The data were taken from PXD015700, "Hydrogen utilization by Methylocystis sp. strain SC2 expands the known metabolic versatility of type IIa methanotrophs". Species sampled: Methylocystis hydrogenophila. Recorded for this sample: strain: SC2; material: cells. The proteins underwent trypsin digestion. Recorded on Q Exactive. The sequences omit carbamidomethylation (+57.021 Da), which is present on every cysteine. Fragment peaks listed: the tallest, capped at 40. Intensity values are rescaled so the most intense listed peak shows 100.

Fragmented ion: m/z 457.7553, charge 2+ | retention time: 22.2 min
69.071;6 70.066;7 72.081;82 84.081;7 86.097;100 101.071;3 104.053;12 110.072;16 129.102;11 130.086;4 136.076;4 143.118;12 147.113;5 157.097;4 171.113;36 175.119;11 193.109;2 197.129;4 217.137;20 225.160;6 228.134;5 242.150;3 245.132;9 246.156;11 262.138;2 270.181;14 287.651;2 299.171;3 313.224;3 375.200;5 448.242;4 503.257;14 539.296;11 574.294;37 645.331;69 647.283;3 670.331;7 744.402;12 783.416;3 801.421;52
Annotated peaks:
ion	m/z
y1	175.119
y2	246.156
y3	375.200
y4	503.257
y5	574.294
y5(2+)	287.651
y6	645.331
y7	744.402
y8	801.421
b2	171.113
b3	270.181
y8-18	783.416
a2	143.118
int GV-28	129.102
int GV	157.097
int GVA	228.134
int VAA	242.150
int GVAA	299.171
immonium V	72.081
immonium L/I	86.097
immonium Q	101.071
Proposed peptides:
- IGVAAQEAR, probability 99%
Formula: C38H67N13O13 | Monoisotopic mass: 913.4981 Da | Backbone bonds with an ion: 8 of 8 | Order taken from the database: none